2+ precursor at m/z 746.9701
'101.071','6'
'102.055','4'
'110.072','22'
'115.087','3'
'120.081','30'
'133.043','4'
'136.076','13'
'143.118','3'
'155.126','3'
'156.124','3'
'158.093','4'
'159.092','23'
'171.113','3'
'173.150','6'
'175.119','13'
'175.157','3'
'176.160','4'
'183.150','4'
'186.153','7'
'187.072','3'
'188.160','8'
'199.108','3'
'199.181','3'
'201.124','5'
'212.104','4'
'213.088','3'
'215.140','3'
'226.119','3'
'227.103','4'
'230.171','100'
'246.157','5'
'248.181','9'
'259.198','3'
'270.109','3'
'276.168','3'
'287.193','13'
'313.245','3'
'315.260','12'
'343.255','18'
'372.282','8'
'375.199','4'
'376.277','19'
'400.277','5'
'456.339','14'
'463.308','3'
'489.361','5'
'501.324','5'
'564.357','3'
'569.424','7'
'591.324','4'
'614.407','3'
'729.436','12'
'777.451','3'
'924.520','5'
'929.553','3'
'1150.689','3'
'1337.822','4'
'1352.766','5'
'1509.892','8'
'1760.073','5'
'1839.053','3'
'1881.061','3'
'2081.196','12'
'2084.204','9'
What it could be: {"(tmt)-ILIFC(cam)QLK(tmt)": "99%"}
Mods: a TMT 6/10/11-plex tag on the N-terminus, carbamidomethylation on C5 and a TMT 6/10/11-plex tag on K8; Elemental formula: C65[13C]8H123N13[15N]2O15S; Organism: Homo sapiens; Measured neutral mass: 1491.926 Da
Identified fragments: intact tag at 230.171, F immonium at 120.081, y1 at 376.277, b1 at 343.255, b2 at 456.339, a1 at 315.260, b3 at 569.424, Q immonium at 101.071, y5 at 924.520, y2 at 489.361, C(cam) immonium at 133.043, y4 at 777.451, y7 at 1150.689

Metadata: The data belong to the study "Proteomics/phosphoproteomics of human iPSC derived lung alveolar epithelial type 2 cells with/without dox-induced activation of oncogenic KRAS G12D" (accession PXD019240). The sample derives from Homo sapiens. Recorded for this sample: strain: iPSC line with NKX2-1 GFP and SFTPC tdTomato reporters; material: iPSC-derived alveolar epithelial type 2 cells; genotype: doxycycline-inducible KRAS G12D in AAVS1; extract: whole proteome; tmt mix: doxycycline vs vehicle. Digestion protease: trypsin. Data acquired on Q Exactive HF-X. Fragment m/z values are singly charged equivalents where a charge could be assigned, and as recorded otherwise.